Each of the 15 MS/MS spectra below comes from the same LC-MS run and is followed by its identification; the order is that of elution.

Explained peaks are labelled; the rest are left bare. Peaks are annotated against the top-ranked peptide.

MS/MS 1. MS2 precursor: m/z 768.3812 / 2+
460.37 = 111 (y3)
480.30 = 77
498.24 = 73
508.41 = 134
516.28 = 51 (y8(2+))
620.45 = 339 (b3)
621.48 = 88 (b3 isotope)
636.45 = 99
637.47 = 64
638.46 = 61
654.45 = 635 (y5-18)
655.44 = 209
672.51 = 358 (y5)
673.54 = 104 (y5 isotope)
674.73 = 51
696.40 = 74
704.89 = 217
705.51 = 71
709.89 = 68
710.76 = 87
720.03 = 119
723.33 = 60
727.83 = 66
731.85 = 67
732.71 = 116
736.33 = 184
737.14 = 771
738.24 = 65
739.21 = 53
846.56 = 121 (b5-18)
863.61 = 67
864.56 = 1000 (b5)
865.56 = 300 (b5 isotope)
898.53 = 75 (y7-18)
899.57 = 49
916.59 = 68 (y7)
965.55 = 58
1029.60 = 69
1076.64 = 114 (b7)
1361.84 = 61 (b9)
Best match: [+304.2054]-TVDEDPDERR - 99%

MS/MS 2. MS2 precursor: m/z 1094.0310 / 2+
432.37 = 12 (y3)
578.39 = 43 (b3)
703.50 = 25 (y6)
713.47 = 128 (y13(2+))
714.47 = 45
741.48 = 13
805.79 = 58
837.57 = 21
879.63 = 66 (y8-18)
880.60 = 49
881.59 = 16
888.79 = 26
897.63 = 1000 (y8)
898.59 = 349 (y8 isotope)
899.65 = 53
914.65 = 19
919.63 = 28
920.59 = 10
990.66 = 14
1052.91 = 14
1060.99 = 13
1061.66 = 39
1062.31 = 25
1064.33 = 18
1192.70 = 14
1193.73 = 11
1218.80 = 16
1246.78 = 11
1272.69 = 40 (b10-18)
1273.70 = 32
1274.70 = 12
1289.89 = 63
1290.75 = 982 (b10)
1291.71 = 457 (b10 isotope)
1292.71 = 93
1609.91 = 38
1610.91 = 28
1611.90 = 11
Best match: [+304.2054]-TGDSPAGREDPPAAEEQR - 90%

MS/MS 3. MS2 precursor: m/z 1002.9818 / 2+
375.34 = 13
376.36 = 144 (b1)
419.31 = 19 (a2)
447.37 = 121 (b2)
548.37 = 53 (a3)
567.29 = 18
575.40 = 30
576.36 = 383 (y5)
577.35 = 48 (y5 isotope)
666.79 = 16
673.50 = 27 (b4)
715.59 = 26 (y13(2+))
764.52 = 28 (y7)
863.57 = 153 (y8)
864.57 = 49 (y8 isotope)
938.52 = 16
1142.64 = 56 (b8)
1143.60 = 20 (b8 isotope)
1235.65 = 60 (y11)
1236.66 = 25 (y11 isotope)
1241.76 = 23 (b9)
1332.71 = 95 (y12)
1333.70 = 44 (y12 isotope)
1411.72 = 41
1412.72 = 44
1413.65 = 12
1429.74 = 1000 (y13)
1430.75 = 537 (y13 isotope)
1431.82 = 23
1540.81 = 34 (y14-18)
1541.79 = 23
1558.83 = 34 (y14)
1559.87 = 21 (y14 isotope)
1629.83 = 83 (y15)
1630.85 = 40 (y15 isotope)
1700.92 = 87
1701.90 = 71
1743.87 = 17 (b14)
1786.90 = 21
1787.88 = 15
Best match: [+304.2054]-AAEPPPC[+57.0215]DVSTGQESR - 99%

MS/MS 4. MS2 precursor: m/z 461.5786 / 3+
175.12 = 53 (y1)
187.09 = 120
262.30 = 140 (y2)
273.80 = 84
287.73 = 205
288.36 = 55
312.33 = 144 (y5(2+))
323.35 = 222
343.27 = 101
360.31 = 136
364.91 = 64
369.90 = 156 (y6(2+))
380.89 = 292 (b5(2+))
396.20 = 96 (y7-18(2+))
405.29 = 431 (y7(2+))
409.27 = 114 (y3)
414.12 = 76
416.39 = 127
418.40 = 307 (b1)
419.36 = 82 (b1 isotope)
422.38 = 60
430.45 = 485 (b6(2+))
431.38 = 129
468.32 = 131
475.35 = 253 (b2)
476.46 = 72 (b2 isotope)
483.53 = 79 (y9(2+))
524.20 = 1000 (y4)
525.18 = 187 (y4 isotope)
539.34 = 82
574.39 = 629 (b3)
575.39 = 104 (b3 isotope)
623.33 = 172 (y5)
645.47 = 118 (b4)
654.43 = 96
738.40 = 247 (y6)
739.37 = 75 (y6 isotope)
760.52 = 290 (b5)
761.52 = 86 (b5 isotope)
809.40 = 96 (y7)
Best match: [+304.2054]-IGVADVDM[+15.9949]SR - 99%

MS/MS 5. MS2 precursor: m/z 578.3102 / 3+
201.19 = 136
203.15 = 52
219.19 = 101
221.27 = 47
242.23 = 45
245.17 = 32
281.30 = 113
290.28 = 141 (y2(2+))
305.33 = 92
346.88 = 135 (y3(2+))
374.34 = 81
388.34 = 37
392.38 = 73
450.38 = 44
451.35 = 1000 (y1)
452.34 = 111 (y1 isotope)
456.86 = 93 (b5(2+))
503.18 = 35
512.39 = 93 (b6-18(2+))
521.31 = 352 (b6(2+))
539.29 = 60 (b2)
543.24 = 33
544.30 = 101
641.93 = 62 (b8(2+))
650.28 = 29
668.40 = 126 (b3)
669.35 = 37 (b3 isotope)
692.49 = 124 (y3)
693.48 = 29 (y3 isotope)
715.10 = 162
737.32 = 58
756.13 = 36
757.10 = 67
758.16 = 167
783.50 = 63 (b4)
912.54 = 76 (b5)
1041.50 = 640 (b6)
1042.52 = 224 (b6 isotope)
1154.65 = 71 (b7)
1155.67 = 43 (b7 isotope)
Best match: [+304.2054]-SFEDEEIQK[+304.2054] - 99%

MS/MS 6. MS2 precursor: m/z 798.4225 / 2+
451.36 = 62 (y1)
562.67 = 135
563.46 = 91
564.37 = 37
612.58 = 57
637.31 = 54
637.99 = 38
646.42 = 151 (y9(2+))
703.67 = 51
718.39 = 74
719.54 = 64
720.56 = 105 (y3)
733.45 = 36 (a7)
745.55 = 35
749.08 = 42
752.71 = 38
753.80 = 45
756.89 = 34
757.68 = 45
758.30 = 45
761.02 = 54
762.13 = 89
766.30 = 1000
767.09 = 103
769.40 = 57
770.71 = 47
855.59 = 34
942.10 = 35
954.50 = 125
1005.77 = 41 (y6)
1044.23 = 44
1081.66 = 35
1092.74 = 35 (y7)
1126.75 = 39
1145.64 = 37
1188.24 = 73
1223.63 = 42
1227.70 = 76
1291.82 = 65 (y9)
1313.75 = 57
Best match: [+42.0106]-M[+15.9949]DQASGLDRLK[+304.2054] - 99%

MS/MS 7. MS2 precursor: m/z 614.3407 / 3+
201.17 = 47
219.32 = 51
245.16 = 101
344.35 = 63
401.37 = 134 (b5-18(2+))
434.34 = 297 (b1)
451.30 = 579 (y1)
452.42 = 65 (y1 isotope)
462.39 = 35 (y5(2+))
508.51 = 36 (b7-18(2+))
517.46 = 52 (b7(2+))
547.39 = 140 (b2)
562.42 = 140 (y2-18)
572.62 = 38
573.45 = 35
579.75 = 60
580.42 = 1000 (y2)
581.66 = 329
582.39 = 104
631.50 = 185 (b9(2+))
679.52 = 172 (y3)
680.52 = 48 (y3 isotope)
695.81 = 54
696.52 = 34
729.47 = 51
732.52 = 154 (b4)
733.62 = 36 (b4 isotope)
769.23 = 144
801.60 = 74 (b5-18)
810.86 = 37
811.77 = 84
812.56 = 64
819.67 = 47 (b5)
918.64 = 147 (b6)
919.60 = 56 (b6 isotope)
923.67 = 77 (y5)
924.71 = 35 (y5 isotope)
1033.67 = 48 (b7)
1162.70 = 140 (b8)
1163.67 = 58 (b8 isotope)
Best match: [+304.2054]-EIGQSVDEVEK[+304.2054] - 99%

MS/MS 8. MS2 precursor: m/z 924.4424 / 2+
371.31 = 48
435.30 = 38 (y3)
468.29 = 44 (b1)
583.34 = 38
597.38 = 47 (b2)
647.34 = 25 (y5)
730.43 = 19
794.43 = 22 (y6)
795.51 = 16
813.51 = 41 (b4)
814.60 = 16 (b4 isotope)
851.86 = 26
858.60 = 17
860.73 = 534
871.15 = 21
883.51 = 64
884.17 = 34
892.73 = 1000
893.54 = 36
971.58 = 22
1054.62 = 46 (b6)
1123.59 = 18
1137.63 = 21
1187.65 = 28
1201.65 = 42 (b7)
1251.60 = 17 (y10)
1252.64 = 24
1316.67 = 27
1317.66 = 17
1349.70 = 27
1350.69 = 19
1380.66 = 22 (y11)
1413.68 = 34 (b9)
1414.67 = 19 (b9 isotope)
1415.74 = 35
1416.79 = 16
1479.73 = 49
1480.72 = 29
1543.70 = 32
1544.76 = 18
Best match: [+304.2054]-YESELQM[+15.9949]PDIM[+15.9949]R - 90%

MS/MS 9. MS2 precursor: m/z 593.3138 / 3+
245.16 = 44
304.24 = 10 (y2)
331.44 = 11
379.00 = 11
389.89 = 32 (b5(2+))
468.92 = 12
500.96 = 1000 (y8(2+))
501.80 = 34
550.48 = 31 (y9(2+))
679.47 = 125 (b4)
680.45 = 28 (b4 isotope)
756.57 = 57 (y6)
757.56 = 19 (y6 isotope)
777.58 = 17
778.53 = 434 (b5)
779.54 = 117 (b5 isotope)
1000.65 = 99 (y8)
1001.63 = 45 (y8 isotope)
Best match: [+304.2054]-SDTAVPM[+15.9949]PLLEER - 90%

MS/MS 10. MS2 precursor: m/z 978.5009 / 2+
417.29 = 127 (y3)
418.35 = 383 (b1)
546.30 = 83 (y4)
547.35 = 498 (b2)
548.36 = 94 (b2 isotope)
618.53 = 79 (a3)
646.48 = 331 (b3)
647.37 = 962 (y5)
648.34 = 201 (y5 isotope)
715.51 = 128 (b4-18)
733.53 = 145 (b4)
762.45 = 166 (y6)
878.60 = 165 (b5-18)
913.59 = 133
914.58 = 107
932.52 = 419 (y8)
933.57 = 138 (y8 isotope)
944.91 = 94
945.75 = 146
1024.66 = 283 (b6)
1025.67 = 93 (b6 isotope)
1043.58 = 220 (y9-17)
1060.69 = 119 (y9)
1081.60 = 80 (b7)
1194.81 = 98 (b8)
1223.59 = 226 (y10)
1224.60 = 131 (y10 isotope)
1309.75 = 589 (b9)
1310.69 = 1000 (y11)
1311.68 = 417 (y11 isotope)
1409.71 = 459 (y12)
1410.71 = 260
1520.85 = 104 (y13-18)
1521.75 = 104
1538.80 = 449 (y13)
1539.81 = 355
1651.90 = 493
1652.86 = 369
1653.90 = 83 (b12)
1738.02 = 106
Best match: [+304.2054]-LEVSYQGLDTENQR - 99%

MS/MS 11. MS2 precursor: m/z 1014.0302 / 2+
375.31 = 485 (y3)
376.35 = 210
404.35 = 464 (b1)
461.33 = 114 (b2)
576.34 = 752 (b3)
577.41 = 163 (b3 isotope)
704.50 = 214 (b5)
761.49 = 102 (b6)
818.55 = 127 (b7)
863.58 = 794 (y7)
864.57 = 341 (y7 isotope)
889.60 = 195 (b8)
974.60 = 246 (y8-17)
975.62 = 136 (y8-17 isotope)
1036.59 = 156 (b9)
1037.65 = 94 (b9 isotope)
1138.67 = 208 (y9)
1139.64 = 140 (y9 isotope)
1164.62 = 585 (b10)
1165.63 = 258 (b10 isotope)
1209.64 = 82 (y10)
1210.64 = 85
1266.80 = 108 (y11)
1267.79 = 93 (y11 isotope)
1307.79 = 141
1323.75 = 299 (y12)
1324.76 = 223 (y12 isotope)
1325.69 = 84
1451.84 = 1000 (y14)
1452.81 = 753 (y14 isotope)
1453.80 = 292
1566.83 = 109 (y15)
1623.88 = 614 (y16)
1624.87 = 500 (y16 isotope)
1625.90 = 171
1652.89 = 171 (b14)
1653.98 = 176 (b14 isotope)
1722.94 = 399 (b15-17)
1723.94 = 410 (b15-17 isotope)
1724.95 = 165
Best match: [+304.2054]-VGDGAGGAFQPYLDSLR - 99%

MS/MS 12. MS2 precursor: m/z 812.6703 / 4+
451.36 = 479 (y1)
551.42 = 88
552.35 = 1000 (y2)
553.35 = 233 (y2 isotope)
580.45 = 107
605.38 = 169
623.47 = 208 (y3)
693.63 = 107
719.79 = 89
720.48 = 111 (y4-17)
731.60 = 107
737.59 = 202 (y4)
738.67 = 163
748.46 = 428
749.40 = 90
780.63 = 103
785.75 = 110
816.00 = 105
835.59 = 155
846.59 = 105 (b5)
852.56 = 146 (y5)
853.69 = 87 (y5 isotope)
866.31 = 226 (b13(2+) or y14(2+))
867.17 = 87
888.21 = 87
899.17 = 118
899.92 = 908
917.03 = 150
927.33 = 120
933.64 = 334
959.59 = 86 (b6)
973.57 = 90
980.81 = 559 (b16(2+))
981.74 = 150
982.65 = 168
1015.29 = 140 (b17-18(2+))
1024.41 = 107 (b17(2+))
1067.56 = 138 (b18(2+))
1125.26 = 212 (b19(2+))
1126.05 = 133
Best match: [+304.2054]-VAEELIFGTDHITTGASSDFDNATK[+304.2054] - 99%

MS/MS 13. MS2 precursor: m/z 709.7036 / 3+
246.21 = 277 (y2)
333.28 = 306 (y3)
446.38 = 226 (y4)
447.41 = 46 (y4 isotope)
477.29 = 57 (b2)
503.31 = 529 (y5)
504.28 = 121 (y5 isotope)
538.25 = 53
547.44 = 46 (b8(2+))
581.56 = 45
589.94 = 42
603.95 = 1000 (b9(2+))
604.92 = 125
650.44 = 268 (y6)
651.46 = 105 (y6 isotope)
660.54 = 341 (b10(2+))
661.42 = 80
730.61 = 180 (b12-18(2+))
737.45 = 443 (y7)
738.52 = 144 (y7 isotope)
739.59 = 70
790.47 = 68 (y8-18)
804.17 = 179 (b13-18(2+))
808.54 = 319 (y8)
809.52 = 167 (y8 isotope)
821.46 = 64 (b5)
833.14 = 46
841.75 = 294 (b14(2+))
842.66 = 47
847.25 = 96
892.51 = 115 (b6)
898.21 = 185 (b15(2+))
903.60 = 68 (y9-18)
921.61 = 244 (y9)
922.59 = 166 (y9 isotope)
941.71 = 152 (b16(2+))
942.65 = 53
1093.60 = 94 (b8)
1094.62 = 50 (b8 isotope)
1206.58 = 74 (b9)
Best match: [+304.2054]-GDTDQASNILASFGLSAR - 99%

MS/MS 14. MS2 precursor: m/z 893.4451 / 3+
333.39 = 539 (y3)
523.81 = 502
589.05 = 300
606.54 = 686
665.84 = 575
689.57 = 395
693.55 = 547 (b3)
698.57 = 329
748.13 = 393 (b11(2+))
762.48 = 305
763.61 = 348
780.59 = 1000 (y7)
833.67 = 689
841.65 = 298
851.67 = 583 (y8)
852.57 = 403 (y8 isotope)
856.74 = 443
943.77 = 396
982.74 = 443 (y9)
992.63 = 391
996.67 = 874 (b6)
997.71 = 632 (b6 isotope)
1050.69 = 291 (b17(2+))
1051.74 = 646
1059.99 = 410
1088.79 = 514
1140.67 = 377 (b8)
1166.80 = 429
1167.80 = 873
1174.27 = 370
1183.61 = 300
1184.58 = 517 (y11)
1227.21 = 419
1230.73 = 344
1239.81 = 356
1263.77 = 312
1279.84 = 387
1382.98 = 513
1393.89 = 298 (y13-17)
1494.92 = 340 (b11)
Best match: [+304.2054]-LC[+57.0215]DFGVSGQLIDSMANSFVGTR - 90%

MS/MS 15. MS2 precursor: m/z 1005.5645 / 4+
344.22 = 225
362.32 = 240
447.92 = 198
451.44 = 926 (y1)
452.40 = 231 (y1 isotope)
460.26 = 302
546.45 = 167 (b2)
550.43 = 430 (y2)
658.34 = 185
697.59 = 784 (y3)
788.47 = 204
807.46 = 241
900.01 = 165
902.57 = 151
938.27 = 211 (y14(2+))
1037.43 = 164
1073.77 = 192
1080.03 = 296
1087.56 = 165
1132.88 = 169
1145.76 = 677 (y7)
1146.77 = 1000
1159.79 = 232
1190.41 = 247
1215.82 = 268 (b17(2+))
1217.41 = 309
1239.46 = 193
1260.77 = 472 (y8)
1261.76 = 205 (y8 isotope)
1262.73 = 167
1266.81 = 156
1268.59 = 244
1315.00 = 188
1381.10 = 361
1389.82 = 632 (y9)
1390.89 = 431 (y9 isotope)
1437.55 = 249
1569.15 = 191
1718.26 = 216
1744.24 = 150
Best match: [+304.2054]-QIIVEEAK[+304.2054]QILVGDIGDTVEDPYTSFVK[+304.2054] - 90%

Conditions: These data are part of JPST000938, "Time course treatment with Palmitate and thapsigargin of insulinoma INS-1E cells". Organism of origin: Rattus rattus. Sample details: material: INS-1E insulinoma cells; strain: INS-1E. For digestion, trypsin was used. Run on LTQ Orbitrap Velos, fragmented with CID. Fragment m/z values are accurate only to about 0.5.